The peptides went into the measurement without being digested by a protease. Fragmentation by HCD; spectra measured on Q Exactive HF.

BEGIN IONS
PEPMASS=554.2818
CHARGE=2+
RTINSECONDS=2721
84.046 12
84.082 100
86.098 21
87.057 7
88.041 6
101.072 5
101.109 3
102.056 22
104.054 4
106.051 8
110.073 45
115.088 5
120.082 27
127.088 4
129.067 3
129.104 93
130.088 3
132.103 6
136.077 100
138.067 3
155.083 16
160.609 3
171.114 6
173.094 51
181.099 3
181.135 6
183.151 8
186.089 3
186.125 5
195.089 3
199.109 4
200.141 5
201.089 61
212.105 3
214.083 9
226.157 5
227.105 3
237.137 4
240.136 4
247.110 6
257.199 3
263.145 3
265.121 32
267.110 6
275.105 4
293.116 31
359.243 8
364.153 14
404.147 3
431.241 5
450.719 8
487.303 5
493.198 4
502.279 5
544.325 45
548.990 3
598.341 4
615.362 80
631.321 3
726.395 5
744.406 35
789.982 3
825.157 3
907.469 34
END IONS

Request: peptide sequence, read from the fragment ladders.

A precursor at m/z 554.2818 with charge 2+ means a neutral mass of 1106.549 Da.

y series, read from the C-terminus, beginning at water plus a proton (19.018):
y1 132.103: +113.085 = L/I
y3 359.243: +227.140 = possibly A + R, or L/I + N, or Q + V (order not shown)
y4 487.303: +128.060 = Q
y5 544.325: +57.022 = G
y6 615.362: +71.037 = A
y7 744.406: +129.044 = E
y8 907.469: +163.063 = Y
Subtracting the last y ion from MH+: 200.09 = possibly A + E (order not shown)

b series (read from the N-terminus; start 1.007, a proton):
b2 201.089: +200.082 = possibly A + E, or C + P (order not shown)
b3 364.153: +163.064 = Y
b4 493.198: +129.045 = E

These singly charged ions give only part of the sequence: <gap 200.082>YEAGQ<gap 227.140>L. Mass does not tell L from I, so L stands for either.

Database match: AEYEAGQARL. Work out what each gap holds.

AE weighs 200.080, for the gap of 200.082.
AR weighs 227.138, for the gap of 227.140.
The peptide's calculated mass is 1106.536 Da.

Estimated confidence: 0.99
Fragment assignments: 84.046: immonium E-H2O, 86.098: immonium L/I, 101.072: immonium Q, 102.056: immonium E, 129.067: AG internal, 132.103: y1, 136.077: immonium Y, 173.094: a2, 186.089: GQ internal, 201.089: b2, 265.121: EY-CO internal, 275.105: EY-H2O internal, 293.116: EY internal, 359.243: y3, 364.153: b3, 487.303: y4, 493.198: b4, 544.325: y5, 598.341: y6-NH3, 615.362: y6, 726.395: y7-H2O, 744.406: y7, 907.469: y8